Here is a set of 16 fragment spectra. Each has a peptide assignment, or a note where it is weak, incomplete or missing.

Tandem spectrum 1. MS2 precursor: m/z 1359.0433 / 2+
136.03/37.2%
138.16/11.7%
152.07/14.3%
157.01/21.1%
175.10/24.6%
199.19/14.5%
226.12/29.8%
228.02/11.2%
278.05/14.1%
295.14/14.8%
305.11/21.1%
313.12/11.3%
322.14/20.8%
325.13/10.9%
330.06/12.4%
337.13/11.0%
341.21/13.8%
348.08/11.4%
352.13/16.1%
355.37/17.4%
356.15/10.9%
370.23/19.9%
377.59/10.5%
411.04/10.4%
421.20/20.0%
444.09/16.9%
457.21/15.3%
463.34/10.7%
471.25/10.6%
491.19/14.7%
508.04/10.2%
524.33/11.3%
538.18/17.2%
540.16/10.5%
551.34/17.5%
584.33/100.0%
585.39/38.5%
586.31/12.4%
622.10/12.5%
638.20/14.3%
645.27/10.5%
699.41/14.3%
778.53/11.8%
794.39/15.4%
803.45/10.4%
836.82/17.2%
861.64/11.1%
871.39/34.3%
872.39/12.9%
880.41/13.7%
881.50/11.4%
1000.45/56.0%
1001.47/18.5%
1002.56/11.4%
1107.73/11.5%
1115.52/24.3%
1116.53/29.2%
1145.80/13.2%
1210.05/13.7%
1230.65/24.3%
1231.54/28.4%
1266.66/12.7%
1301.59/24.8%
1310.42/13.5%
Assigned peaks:
175.10 → y1+ +R
322.14 → y2+ +F
421.20 → y3+ +V
584.33 → y4+ +Y
699.41 → y5+ +D
871.39 → y7+ +AT
1000.45 → y8+ +E
1230.65 → y10+ +DD
313.12 → b3+ +SPQ
370.23 → b4+ +G
457.21 → b5+ +S
305.11 → y2-NH3+
295.14 → b3-H2O+
352.13 → b4-H2O+
157.01 → a2+
645.27 → a7+
1115.52 → y9+ or b11+
136.03 → imm(Y)
585.39 → y4+ isotope
872.39 → y7+ isotope
1001.47 → y8+ isotope
Peptide candidates:
#1 SPQGSSESTSS(ph)DKEDDEATDYVFR (confidence 40%)
#2 SPQGSSESTS(ph)SDKEDDEATDYVFR (confidence 20%)
#3 SPQGSS(ph)ESTSSDKEDDEATDYVFR (confidence 15%)
#4 SPQGSSES(ph)TSSDKEDDEATDYVFR (confidence 10%)
#5 something unlisted (confidence 15%)
These differ only in where the modification sits.
Protein's organism: Mus musculus

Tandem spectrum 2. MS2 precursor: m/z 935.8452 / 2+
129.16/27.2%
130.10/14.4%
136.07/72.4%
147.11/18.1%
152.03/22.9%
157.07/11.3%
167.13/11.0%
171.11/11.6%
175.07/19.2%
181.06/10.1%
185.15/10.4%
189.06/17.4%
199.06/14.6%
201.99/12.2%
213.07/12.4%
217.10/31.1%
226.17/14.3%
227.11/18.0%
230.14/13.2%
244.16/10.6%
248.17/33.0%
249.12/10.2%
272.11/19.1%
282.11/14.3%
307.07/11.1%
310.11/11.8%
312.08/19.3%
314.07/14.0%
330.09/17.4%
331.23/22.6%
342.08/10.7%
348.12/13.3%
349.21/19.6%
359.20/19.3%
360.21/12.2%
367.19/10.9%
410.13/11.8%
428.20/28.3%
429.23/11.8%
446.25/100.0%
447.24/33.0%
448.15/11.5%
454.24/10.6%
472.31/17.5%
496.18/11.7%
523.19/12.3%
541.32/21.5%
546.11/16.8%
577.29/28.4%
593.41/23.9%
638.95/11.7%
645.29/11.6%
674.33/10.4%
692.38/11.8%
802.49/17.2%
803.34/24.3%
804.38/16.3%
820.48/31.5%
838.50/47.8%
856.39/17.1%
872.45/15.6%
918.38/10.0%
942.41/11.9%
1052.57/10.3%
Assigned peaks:
147.11 → y1+ +K
248.17 → y2+ +T
349.21 → y3+ +T
446.25 → y4+ +P
577.29 → y5+ +M
593.41 → y10++
217.10 → b2+ +SE
129.16 → y1-H2O+
230.14 → y2-H2O+
872.45 → y8-H3PO4+
199.06 → b2-H2O+
314.07 → b3-NH3+
189.06 → a2+
331.23 → y3-H2O+ or b3+
803.34 → b8-H3PO4+ or y7+
447.24 → y4+ isotope
Peptide candidates:
#1 SENSS(ph)TQSS(ph)PEMPTTK (confidence 25%)
#2 SENSSTQS(ph)S(ph)PEMPTTK (confidence 25%)
#3 SENS(ph)STQSS(ph)PEMPTTK (confidence 20%)
#4 SENSST(ph)QSS(ph)PEMPTTK (confidence 15%)
#5 something unlisted (confidence 15%)
These differ only in where the modification sits.
Protein's organism: Mus musculus

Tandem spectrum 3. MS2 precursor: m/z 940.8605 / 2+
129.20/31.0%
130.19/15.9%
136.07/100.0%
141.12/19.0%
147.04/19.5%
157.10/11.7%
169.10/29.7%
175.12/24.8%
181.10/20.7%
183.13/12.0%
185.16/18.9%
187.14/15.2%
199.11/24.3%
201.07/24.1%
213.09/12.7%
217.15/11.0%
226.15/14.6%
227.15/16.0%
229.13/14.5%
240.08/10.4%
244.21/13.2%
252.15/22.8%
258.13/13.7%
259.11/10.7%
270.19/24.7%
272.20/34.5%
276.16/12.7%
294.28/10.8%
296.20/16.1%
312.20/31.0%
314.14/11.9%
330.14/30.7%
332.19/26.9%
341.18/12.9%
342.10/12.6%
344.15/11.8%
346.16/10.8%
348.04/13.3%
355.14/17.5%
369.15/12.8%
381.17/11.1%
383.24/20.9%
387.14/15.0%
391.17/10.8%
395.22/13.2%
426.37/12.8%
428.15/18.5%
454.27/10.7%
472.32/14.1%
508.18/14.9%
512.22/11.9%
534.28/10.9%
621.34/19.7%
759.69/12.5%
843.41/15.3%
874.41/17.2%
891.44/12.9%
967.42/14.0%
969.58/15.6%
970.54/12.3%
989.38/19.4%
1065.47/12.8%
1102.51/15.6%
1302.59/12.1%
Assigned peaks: none made
Peptide candidates: not identified

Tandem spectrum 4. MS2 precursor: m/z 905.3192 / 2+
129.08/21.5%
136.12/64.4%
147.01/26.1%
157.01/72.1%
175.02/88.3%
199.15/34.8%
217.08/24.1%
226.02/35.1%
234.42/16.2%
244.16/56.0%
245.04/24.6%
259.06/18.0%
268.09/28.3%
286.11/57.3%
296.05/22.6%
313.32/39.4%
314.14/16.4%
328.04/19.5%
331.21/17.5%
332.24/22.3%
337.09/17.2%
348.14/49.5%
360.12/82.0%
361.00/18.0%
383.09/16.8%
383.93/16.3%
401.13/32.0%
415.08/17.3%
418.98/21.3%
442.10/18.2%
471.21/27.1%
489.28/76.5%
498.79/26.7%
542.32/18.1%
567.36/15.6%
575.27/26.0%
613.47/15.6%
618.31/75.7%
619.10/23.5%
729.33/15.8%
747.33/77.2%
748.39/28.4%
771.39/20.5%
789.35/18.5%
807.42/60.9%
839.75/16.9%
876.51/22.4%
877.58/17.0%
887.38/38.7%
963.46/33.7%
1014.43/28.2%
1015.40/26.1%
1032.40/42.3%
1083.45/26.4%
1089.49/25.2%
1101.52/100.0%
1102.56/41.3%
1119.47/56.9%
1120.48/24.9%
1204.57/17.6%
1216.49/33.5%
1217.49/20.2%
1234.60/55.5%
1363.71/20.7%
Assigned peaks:
360.12 → y3+ +GQR
489.28 → y4+ +E
618.31 → y5+ +E
747.33 → y6+ +E
876.51 → y7+ +E
963.46 → y8+ +S
471.21 → y4-H2O+
729.33 → y6-H2O+
1032.40 → y9-H3PO4+
1119.47 → y10-H3PO4+
1234.60 → y11-H3PO4+
1363.71 → y12-H3PO4+
244.16 → b3-H2O+
331.21 → b4-H2O+
575.27 → b6-H2O+
147.01 → a2+
157.01 → b2-H2O+ or y1-H2O+
175.02 → y1+ or b2+
361.00 → y3+ isotope
748.39 → y6+ isotope
1120.48 → y10-H3PO4+ isotope
Peptide candidates:
#1 SSSSEDSS(ph)SEEEEGQR (confidence 70%)
#2 SSSSEDSSS(ph)EEEEGQR (confidence 20%)
#3 SSSSEDS(ph)SSEEEEGQR (confidence 5%)
These differ only in where the modification sits.
Protein's organism: Mus musculus

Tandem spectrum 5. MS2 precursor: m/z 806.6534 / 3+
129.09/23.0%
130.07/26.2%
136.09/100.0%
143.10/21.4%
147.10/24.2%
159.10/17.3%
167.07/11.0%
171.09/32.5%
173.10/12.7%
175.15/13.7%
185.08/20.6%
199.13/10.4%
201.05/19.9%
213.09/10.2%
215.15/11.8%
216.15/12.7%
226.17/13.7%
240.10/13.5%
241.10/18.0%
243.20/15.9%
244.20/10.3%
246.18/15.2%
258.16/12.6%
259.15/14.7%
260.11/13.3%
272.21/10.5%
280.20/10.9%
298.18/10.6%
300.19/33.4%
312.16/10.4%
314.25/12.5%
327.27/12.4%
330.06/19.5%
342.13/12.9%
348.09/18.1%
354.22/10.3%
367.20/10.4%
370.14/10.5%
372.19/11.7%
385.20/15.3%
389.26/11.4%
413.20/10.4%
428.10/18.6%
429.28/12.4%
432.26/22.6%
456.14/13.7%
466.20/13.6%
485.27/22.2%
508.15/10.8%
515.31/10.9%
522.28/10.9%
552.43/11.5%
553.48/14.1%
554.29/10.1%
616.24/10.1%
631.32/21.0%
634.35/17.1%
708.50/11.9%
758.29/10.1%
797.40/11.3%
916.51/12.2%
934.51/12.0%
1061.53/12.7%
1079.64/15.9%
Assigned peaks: none made
Peptide candidates: no confident match

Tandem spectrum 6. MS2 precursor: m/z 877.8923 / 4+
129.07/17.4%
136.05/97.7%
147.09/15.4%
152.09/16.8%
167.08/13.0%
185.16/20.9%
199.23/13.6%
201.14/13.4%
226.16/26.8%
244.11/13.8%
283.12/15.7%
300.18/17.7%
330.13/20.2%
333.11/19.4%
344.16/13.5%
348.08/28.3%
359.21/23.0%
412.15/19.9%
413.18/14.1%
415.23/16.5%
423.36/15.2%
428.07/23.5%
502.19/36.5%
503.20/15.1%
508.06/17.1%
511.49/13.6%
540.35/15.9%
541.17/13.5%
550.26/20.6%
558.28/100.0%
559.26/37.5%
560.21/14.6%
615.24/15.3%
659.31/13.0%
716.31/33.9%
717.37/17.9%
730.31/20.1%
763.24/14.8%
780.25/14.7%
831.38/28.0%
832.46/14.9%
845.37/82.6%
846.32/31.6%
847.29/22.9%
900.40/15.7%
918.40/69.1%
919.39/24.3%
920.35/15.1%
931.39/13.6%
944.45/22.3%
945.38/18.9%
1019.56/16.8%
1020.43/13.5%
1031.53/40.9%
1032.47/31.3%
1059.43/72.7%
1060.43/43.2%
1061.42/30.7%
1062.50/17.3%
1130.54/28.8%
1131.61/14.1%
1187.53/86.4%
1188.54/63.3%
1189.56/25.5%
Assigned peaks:
147.09 → y1+ +K
333.11 → y3+ +GE
167.08 → y3++
558.28 → y5+ +PQ
659.31 → y6+ +T
330.13 → y6++
716.31 → y7+ +G
831.38 → y8+ +D
918.40 → y9+ +S
1031.53 → y10+ +I
1130.54 → y11+ +V
415.23 → b3+ +REE
502.19 → b4+ +S
300.18 → b5++ +P
730.31 → b6+ +M
845.37 → b7+ +D
423.36 → b7++
944.45 → b8+ +V
1059.43 → b9+ +D
1187.53 → b10+ +Q
900.40 → y9-H2O+
129.07 → a1+ or y1-H2O+
503.20 → b4+ isotope
559.26 → y5+ isotope
717.37 → y7+ isotope
832.46 → y8+ isotope
846.32 → b7+ isotope
919.39 → y9+ isotope
1032.47 → y10+ isotope
1060.43 → b9+ isotope
1131.61 → y11+ isotope
1188.54 → b10+ isotope
Peptide candidates:
#1 REESPMDVDQPS(ph)PSAQDTQSIVISDGTPQGEK (confidence 60%)
#2 REESPMDVDQPSPS(ph)AQDTQSIVISDGTPQGEK (confidence 20%)
#3 REESPMDVDQPSPSAQDTQS(ph)IVISDGTPQGEK (confidence 10%)
#4 REESPMDVDQPSPSAQDT(ph)QSIVISDGTPQGEK (confidence 10%)
These differ only in where the modification sits.
Protein's organism: Mus musculus

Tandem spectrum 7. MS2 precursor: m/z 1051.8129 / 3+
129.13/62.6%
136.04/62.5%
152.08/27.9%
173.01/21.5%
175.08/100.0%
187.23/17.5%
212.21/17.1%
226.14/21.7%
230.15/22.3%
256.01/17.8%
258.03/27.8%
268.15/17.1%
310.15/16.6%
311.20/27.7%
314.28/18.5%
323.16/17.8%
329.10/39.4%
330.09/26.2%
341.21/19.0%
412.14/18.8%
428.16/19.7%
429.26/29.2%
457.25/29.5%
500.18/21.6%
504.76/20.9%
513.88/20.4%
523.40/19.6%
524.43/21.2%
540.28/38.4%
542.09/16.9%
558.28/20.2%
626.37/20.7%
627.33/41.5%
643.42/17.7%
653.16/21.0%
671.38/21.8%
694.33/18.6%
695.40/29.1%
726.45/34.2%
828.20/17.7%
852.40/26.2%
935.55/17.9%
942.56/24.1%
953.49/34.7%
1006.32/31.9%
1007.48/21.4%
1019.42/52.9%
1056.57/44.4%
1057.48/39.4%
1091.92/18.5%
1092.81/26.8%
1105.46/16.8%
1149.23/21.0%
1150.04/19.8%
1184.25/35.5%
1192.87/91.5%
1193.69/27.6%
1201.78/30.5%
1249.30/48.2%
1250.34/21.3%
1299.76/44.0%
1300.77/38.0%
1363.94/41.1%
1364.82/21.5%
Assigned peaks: none made
Peptide candidates: none found

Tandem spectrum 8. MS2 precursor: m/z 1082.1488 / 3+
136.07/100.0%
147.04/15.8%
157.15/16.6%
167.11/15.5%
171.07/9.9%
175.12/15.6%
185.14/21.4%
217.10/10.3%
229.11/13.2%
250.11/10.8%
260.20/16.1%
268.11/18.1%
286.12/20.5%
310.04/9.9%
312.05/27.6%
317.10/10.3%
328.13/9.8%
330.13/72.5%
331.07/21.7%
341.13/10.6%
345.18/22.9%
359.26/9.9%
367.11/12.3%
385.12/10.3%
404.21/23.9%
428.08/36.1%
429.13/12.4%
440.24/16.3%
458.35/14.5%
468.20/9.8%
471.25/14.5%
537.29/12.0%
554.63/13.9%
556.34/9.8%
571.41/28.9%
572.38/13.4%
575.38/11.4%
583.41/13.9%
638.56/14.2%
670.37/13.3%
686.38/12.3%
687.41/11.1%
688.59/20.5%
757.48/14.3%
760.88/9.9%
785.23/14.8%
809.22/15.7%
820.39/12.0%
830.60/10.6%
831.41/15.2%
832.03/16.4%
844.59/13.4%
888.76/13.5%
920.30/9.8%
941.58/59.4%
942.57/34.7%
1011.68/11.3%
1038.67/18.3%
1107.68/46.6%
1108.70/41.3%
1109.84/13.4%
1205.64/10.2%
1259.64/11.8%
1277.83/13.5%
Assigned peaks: none made
Peptide candidates: no reliable match

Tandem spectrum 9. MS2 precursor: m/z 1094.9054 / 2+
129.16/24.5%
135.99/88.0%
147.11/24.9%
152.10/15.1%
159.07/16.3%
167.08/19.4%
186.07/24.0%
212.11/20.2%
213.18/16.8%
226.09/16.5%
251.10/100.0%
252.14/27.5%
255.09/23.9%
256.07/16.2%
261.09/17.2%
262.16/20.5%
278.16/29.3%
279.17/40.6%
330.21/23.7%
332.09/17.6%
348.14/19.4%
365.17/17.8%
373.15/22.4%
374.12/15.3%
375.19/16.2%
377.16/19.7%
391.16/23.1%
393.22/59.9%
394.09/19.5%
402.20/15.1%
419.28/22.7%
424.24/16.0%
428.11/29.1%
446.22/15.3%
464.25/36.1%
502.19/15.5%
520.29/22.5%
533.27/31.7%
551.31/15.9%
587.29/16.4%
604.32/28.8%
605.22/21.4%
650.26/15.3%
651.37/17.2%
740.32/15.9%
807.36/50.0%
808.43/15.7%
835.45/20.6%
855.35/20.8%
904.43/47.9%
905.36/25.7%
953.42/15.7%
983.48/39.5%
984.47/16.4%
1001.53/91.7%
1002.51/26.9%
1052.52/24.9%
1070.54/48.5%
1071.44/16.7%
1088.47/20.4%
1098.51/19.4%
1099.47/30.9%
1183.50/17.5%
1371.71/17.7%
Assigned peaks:
147.11 → y1+ +K
262.16 → y2+ +D
391.16 → y3+ +E
520.29 → y4+ +E
651.37 → y5+ +M
905.36 → y7+ +SS(ph)
1099.47 → y9+ +PP
279.17 → b2+ +DY
393.22 → b3+ +N
464.25 → b4+ +A
551.31 → b5+ +S
1371.71 → b13+
129.16 → y1-H2O+
807.36 → y7-H3PO4+
904.43 → y8-H3PO4+
1001.53 → y9-H3PO4+
261.09 → b2-H2O+
375.19 → b3-H2O+
446.22 → b4-H2O+
533.27 → b5-H2O+
604.32 → b6-H2O+
251.10 → a2+
365.17 → a3+
135.99 → imm(Y)
394.09 → b3+ isotope
808.43 → y7-H3PO4+ isotope
Peptide candidates:
#1 DYNASASTIS(ph)PPSS(ph)MEEDK (confidence 45%)
#2 DYNASASTIS(ph)PPS(ph)SMEEDK (confidence 30%)
#3 DYNASAST(ph)ISPPSS(ph)MEEDK (confidence 10%)
#4 DYNASAS(ph)TISPPSS(ph)MEEDK (confidence 5%)
These differ only in where the modification sits.
Protein's organism: Mus musculus

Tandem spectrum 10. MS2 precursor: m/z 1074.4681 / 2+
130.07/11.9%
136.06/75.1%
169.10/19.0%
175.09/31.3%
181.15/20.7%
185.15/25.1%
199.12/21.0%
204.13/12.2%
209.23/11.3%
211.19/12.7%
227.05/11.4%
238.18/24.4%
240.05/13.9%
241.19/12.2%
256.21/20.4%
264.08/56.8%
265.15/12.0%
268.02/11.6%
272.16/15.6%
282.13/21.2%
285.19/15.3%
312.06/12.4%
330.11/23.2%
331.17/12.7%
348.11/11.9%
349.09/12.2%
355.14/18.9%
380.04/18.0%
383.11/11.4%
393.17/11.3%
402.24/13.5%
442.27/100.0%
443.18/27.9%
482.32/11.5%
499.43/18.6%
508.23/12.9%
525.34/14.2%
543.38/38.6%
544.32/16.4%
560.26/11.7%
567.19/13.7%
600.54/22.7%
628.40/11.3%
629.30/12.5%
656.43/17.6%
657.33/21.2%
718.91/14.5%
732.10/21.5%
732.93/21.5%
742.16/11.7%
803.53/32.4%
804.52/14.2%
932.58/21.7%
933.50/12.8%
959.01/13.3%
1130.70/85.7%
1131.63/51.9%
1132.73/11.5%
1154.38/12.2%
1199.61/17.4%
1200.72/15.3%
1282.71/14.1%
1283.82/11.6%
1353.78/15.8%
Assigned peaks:
175.09 → y1+ +R
442.27 → y4+ +PGL
543.38 → y5+ +T
656.43 → y6+ +L
803.53 → y7+ +F
932.58 → y8+ +E
1130.70 → y10+ +PT
525.34 → y5-H2O+
1199.61 → y11-H3PO4+
600.54 → y11-H3PO4++
185.15 → b2-H3PO4+
256.21 → b3-H3PO4+
443.18 → y4+ isotope
544.32 → y5+ isotope
804.52 → y7+ isotope
933.50 → y8+ isotope
1131.63 → y10+ isotope
1200.72 → y11-H3PO4+ isotope
Peptide candidates:
#1 DS(ph)APTTPTS(ph)PTEFLTPGLR (confidence 35%)
#2 DS(ph)APTT(ph)PTSPTEFLTPGLR (confidence 25%)
#3 DSAPTT(ph)PTS(ph)PTEFLTPGLR (confidence 20%)
#4 DSAPT(ph)TPTS(ph)PTEFLTPGLR (confidence 10%)
#5 something unlisted (confidence 10%)
These differ only in where the modification sits.
Protein's organism: Mus musculus

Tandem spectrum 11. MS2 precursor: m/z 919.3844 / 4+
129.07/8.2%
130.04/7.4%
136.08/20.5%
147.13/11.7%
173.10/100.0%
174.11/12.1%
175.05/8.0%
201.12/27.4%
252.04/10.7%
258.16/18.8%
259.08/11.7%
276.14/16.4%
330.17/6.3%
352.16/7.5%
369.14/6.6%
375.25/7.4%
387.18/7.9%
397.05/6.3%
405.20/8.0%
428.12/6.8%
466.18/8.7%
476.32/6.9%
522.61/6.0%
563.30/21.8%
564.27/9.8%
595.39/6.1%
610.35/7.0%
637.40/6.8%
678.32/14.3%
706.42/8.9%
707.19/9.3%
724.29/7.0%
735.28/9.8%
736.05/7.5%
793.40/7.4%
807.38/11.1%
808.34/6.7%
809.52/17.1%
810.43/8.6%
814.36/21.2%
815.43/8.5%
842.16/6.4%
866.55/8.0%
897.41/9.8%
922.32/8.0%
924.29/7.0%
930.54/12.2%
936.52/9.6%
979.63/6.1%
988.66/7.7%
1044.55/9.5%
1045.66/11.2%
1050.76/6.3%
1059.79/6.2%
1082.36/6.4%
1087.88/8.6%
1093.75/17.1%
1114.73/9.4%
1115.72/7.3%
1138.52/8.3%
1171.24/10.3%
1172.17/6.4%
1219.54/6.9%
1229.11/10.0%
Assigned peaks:
147.13 → y1+ +K
276.14 → y2+ +E
405.20 → y3+ +E
476.32 → y4+ +A
563.30 → y5+ +S
678.32 → y6+ +D
807.38 → y7+ +E
930.54 → y16++
1045.66 → y18++ +DD
201.12 → b2+ +SL
330.17 → b3+ +E
1138.52 → b10+
129.07 → y1-H2O+
258.16 → y2-H2O+
387.18 → y3-H2O+
1229.11 → b21-H3PO4++
173.10 → a2+
809.52 → y14++ or b20+++
564.27 → y5+ isotope
808.34 → y7+ isotope
Peptide candidates:
#1 SLEETLHNVDLS(ph)S(ph)DDELPRDEEALEDSAEEK (confidence 90%)
Precursor mass error: +0.1 ppm
Bonds covered: 12 of 30
Protein's organism: Mus musculus

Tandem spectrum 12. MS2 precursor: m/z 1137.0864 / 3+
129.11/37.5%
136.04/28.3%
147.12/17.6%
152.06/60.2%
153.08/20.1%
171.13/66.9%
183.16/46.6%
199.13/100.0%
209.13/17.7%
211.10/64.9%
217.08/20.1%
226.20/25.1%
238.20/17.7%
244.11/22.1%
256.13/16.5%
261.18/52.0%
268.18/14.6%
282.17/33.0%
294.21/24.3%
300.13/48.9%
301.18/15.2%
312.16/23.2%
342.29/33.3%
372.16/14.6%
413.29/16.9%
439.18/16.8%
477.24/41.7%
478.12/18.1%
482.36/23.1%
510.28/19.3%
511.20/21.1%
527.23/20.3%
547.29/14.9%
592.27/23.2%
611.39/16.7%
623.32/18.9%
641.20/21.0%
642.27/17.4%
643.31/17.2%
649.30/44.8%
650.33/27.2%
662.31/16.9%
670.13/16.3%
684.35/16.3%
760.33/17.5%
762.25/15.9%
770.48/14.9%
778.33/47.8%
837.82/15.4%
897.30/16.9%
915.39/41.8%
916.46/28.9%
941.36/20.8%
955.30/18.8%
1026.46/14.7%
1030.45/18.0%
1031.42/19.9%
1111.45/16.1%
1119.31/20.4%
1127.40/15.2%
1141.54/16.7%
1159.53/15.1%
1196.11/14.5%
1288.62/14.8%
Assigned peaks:
147.12 → y1+ +K
261.18 → y2+ +N
477.24 → y4+ +SE
592.27 → y5+ +D
649.30 → y6+ +G
778.33 → y7+ +E
915.39 → y8+ +H
1030.45 → y9+ +D
1159.53 → y10+ +E
1288.62 → y11+ +E
837.82 → y15++
199.13 → b2+ +TP
300.13 → b3+ +T
510.28 → b5+ +PL
641.20 → b6+ +M
941.36 → b9+ +AND
129.11 → y1-H2O+
244.11 → y2-NH3+
372.16 → y3-H2O+
760.33 → y7-H2O+
282.17 → b3-H2O+
623.32 → b6-H2O+
1111.45 → b11-H3PO4+
171.13 → a2+
482.36 → a5+
684.35 → a7+
1141.54 → b21-H3PO4++ or y10-H2O+
478.12 → y4+ isotope
916.46 → y8+ isotope
Peptide candidates:
#1 TPTPLMANDS(ph)TETS(ph)EAGEEEEDHEGDSENK (confidence 30%)
#2 TPTPLMANDSTET(ph)S(ph)EAGEEEEDHEGDSENK (confidence 20%)
#3 TPTPLMANDST(ph)ETS(ph)EAGEEEEDHEGDSENK (confidence 20%)
#4 TPTPLMANDS(ph)TET(ph)SEAGEEEEDHEGDSENK (confidence 10%)
#5 something unlisted (confidence 20%)
These differ only in where the modification sits.
Protein's organism: Mus musculus

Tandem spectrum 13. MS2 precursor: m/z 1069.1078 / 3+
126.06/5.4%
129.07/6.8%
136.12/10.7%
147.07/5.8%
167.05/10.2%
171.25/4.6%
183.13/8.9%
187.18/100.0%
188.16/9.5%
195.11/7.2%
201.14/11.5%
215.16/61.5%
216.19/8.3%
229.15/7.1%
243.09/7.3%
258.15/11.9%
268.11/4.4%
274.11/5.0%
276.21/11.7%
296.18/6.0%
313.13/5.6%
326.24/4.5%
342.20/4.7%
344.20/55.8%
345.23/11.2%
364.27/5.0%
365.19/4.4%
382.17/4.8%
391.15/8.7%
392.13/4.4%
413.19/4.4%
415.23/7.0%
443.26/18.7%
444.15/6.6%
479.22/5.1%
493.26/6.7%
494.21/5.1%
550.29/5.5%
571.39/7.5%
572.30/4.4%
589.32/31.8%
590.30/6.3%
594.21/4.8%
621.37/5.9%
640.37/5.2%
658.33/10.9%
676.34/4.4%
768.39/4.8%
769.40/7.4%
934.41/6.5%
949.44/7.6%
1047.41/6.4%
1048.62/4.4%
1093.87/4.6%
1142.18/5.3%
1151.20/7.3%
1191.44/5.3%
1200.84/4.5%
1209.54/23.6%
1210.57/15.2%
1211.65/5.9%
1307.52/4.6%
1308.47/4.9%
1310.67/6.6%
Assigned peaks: none made
Peptide candidates: none found

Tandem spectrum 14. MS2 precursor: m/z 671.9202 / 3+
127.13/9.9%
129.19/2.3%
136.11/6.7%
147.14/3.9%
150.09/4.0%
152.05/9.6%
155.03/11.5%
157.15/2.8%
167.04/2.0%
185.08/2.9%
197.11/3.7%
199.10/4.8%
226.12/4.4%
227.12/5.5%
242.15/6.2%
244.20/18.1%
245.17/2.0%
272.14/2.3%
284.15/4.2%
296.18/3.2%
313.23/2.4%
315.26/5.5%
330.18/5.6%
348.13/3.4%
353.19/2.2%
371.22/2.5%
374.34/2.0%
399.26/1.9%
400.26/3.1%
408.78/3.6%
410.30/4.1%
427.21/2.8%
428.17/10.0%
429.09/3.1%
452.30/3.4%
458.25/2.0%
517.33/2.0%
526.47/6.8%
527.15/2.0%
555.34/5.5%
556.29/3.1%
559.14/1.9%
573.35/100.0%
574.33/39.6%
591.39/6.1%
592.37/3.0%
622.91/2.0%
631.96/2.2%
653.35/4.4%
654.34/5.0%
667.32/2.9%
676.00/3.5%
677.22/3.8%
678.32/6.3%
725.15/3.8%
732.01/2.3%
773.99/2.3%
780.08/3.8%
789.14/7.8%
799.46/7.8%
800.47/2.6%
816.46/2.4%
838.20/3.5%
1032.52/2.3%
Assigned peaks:
147.14 → y1+ +K
244.20 → y2+ +P
315.26 → y3+ +A
452.30 → y4+ +H
678.32 → y6+ +PE
773.99 → y14++
155.03 → b2+ +GP
242.15 → b3+ +S
374.34 → y7-H3PO4++
428.17 → b10-H3PO4++
127.13 → a2+
Peptide candidates:
#1 GPSPEGSSSS(ph)ESS(ph)PEHAPK (confidence 20%)
#2 GPSPEGSSS(ph)SESS(ph)PEHAPK (confidence 20%)
#3 GPSPEGS(ph)SSSESS(ph)PEHAPK (confidence 15%)
#4 GPSPEGSS(ph)SSESS(ph)PEHAPK (confidence 15%)
#5 something unlisted (confidence 30%)
These differ only in where the modification sits.

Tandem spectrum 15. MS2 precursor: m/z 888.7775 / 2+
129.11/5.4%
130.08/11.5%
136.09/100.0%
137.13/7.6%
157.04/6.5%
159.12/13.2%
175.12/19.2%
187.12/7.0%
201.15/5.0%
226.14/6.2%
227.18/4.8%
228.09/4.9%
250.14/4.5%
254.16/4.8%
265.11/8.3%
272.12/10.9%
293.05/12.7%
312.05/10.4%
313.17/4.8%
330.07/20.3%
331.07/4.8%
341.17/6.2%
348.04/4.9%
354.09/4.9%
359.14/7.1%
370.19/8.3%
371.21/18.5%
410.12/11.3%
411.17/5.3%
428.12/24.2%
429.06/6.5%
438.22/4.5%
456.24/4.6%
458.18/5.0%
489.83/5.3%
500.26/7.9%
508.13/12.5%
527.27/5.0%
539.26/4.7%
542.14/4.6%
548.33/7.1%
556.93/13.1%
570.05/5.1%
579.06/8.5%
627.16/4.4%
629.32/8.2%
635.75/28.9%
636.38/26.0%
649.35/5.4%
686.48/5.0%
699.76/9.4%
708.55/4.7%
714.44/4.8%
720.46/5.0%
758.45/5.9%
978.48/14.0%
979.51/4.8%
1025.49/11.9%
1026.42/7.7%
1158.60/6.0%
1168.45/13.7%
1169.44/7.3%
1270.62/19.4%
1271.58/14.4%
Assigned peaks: none made
Peptide candidates: unidentified

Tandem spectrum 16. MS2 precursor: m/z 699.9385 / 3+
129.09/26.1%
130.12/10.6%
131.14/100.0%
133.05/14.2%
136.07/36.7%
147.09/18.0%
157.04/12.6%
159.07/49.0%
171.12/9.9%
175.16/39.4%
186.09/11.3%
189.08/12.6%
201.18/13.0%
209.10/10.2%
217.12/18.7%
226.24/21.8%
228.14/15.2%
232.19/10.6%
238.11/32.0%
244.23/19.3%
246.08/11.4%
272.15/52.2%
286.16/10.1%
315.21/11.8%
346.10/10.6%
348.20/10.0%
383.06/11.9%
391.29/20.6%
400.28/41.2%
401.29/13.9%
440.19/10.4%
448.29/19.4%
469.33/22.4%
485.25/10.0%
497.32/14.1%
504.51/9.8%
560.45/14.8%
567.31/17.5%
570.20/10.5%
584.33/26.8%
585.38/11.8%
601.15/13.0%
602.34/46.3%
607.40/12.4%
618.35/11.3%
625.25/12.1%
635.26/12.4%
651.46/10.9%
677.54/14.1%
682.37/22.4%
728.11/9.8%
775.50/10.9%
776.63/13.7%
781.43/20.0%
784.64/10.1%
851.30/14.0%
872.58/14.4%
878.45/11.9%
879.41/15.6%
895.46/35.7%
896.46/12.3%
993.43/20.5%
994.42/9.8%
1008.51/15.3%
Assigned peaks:
175.16 → y1+ +R
400.28 → y3+ +PK
567.31 → y4+ +S(ph)
682.37 → y5+ +D
775.50 → y12++
159.07 → b2+ +SA
246.08 → b3+ +S
504.51 → b10++
469.33 → y4-H3PO4+
584.33 → y5-H3PO4+
879.41 → y7-H3PO4+
993.43 → y8-H3PO4+
228.14 → b3-H2O+
315.21 → b4-H2O+
131.14 → a2+
401.29 → y3+ isotope
585.38 → y5-H3PO4+ isotope
994.42 → y8-H3PO4+ isotope
Peptide candidates:
#1 SASSDTSEELNS(ph)QDS(ph)PKR (confidence 99%)
Precursor mass error: +0.0 ppm
Bonds covered: 8 of 17
Protein's organism: Mus musculus

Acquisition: Organism(s): Mus musculus. The spectra were recorded on Orbitrap Fusion Lumos. Fragments were measured at unit resolution, so match them within 0.5 m/z.